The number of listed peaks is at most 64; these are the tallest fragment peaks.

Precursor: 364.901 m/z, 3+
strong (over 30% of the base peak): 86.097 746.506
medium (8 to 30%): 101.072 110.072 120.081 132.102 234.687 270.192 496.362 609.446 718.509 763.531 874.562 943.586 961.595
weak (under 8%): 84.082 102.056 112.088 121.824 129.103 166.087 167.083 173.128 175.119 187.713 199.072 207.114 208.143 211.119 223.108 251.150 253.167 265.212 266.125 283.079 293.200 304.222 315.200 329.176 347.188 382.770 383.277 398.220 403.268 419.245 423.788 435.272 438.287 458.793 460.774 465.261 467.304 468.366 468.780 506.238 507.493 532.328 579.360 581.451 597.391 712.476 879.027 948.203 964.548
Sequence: LRLLIHQSL
Posterior probability: 0.99
Monoisotopic mass: 1091.6815 Da; Share of listed intensity explained: 68%; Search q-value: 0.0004; Protein match: Heterogeneous nuclear ribonucleoprotein K (HNRNPK, P61978); Position in protein: 147-155; Organism: Homo sapiens
Fragment annotation: imm L/I = 86.097 | imm Q = 101.072 | imm H = 110.072 | imm R-NH3 = 112.088 | y1+ = 132.102 | internal IH = 251.150 | b2-NH3+ = 253.167 | internal HQ = 266.125 | b2+ = 270.192 | b3+ = 383.277 | a4+ = 468.366 | b4+ = 496.362 | a5+ = 581.451 | b5+ = 609.446 | a6+ = 718.509 | b6+ = 746.506 | b7+ = 874.562 | b8-H2O+ = 943.586 | b8+ = 961.595

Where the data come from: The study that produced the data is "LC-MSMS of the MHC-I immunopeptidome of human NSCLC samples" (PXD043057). Sample organism: Homo sapiens. The sample: material: lung tumor tissue; clinical group: non-small cell lung carcinoma; extract: MHC class I immunoprecipitation (W6/32), eluted peptides. Proteolytic digestion was not part of the sample preparation. The experiment used orbitrap as its mass spectrometer.